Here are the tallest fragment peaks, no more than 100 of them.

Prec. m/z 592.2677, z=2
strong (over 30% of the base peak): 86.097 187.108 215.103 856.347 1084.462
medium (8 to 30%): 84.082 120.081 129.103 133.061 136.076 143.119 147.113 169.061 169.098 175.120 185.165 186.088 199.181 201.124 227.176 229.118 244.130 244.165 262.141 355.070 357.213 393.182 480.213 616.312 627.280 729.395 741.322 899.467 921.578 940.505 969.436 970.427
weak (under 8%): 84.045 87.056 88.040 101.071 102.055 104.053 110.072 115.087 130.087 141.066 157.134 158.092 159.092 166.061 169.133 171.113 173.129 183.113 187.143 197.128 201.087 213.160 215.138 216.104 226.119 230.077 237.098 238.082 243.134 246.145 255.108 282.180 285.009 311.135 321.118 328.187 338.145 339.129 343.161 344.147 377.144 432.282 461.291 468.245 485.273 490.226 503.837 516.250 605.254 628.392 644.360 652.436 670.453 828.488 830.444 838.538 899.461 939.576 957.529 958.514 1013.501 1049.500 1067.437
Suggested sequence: VDLDNFSMDK (secure, 99%)
PTMs: none | Theoretical neutral mass: 1182.5227 Da | Intensity explained: 53% | Backbone bonds with an ion: 9 of 9 | Protein's organism: Sordaria macrospora | Order taken from the database: none
Peak identities: 147.113 is y1 | 262.141 is y2 | 393.182 is y3 | 480.213 is y4 | 627.280 is y5 | 741.322 is y6 | 856.347 is y7 | 969.436 is y8 | 1084.462 is y9 | 215.103 is b2 | 328.187 is b3 | 129.103 is y1-H2O | 130.087 is y1-NH3 | 244.130 is y2-H2O | 1067.437 is y9-NH3 | 187.108 is a2 | 201.124 is internal DL-CO | 229.118 is internal DL | 230.077 is internal DN | 343.161 is internal LDN | 344.147 is internal DLD | 377.144 is internal DNF | 490.226 is internal LDNF | 84.082 is imm. K-NH3 | 86.097 is imm. L/I | 87.056 is imm. N | 88.040 is imm. D | 104.053 is imm. M | 120.081 is imm. F | 216.104 is b2 M+1

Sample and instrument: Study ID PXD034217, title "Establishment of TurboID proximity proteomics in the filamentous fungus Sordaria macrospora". The analysed material came from Sordaria macrospora. Sample conditions: material: mycelium; medium: Sordaria Westergaard's medium with 50 nM biotin and 40 mg/L arginine; time: 4 days growth; treatment: biotin boost 10 µM, 30 min; extract: biotin affinity purification (Strep-Tactin). Digestion was done with trypsin. Which instrument? Q Exactive HF. These are deconvoluted peaks, so an ion of higher charge, the precursor included, can appear at its 1+ m/z.